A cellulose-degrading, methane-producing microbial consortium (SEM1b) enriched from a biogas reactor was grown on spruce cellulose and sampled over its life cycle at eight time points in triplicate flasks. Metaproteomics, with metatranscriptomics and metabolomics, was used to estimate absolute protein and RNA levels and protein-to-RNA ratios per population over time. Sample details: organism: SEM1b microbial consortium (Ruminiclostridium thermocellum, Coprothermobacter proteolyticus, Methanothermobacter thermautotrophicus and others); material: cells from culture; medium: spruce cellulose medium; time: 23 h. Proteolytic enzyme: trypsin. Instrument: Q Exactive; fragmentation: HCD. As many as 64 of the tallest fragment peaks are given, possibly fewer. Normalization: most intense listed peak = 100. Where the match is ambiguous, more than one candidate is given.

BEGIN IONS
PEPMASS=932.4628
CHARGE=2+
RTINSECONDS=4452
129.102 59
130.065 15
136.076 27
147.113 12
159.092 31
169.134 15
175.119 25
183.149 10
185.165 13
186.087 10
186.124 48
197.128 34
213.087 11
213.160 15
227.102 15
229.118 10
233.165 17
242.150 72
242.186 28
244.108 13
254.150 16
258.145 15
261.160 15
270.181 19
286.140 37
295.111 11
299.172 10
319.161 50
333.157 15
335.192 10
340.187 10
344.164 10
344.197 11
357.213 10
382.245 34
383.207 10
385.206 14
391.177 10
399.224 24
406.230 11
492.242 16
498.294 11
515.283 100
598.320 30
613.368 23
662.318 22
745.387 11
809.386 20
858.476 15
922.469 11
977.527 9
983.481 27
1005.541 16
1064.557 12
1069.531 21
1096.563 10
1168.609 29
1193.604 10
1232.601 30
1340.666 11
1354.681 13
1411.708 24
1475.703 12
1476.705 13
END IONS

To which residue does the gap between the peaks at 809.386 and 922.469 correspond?
The difference is 113.083, which corresponds to leucine or isoleucine (L/I), residue mass 113.084.

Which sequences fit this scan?
GALFGWYFLFM[+15.9949]PVGKD, 0.99

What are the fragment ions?
- y3, 319.161
- y5, 515.283
- y6, 662.318
- y7, 809.386
- y8, 922.469
- y9, 1069.531
- y10, 1232.601
- y12, 1475.703
- b3, 242.150
- y6-CH4SO, 598.320
- y7-CH4SO, 745.387
- y8-CH4SO, 858.476
- y9-CH4SO, 1005.541
- y10-CH4SO, 1168.609
- y11-CH4SO, 1354.681
- y12-CH4SO, 1411.708
- PVG internal, 254.150
- M[+15.9949]PV internal, 344.164
- PVGK internal, 382.245
- FGW internal, 391.177
- immonium Y, 136.076
- immonium W, 159.092
- y12 M+1, 1476.705

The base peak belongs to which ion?
The ion y5 gives the peak at m/z 515.283; it corresponds to the last 5 residues (PVGKD), charge 1+.

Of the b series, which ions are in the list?
b3.

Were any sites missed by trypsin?
Missed after K15; count 1.